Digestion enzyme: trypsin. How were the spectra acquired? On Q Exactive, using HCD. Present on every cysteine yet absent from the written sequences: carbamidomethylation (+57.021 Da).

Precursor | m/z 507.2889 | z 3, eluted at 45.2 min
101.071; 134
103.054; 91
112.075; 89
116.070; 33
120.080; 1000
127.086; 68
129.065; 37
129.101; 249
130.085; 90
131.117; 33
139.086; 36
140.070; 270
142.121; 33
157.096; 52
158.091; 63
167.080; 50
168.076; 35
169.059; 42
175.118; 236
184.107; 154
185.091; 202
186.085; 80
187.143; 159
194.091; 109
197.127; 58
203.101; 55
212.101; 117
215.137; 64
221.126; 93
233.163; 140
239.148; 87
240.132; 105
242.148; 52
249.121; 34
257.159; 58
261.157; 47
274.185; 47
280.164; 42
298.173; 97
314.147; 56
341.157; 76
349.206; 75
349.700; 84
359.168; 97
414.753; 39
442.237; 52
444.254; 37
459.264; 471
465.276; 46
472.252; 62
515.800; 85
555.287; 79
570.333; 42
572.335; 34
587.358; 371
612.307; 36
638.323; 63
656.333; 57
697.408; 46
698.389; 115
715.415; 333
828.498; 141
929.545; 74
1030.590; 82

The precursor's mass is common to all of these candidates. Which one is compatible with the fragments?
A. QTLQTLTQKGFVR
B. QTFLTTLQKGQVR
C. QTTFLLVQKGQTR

Option B, QTFLTTLQKGQVR.

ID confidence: high
Peaks accounted for:
| m/z | ion |
|---|---|
| 175.118 | y1 +R |
| 274.185 | y2 +V |
| 459.264 | y4 +GQ |
| 587.358 | y5 +K |
| 715.415 | y6 +Q |
| 828.498 | y7 +L |
| 414.753 | y7++ |
| 929.545 | y8 +T |
| 465.276 | y8++ |
| 1030.590 | y9 +T |
| 515.800 | y9++ |
| 572.335 | y10++ +L |
| 158.091 | y1-NH3 |
| 257.159 | y2-NH3 |
| 442.237 | y4-NH3 |
| 570.333 | y5-NH3 |
| 698.389 | y6-NH3 |
| 349.700 | y6-NH3++ |
| 212.101 | b2-H2O |
| 359.168 | b3-H2O |
| 472.252 | b4-H2O |
| 101.071 | a1 |
| 185.091 | internal TT-H2O |
| 186.085 | internal GQ |
| 187.143 | internal LT-CO |
| 197.127 | internal LT-H2O |
| 203.101 | internal TT |
| 215.137 | internal LT |
| 221.126 | internal TF-CO |
| 233.163 | internal FL-CO |
| 242.148 | internal LQ |
| 249.121 | internal TF |
| 261.157 | internal FL |
| 120.080 | Imm-F |